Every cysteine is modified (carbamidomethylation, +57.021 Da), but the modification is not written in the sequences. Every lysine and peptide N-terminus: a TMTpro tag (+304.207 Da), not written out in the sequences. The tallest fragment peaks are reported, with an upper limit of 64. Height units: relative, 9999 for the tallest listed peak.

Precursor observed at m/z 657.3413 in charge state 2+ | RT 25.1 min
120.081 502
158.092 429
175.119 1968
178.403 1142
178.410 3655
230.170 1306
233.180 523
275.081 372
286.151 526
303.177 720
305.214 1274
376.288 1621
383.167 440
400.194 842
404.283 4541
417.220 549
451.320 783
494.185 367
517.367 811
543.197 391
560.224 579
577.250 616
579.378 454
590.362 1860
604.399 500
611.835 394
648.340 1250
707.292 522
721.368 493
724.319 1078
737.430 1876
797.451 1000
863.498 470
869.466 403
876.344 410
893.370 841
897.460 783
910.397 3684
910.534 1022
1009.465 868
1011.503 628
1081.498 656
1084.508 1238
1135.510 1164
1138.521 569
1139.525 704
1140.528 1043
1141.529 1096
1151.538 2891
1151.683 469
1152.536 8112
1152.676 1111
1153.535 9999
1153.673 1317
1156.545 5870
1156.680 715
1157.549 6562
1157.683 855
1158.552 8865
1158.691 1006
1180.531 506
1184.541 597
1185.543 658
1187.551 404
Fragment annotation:
y1: 175.119
y2: 303.177
y3: 417.220
y4: 577.250
y5: 724.319
y6: 910.397
b1: 404.283
b2: 590.362
b3: 737.430
b4: 897.460
b5: 1011.503
y1-NH3: 158.092
y2-NH3: 286.151
y3-NH3: 400.194
y4-NH3: 560.224
y5-NH3: 707.292
y6-NH3: 893.370
a1: 376.288
a4: 869.466
precursor-H2O^2: 648.340
internal WFC: 494.185
immonium F: 120.081
whole tag: 305.214
Call: VWFCNQR
Posterior probability: 99%
Calculated monoisotopic mass: 1312.6671 Da
Error: +0.7 ppm
Intensity explained: 28%
Observed mass: 1312.668 Da
Order taken from the database: none

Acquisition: The sample is from Homo sapiens. Protein digestion was performed with trypsin. Peptides were fragmented with HCD and the spectra were recorded on Orbitrap Fusion Lumos.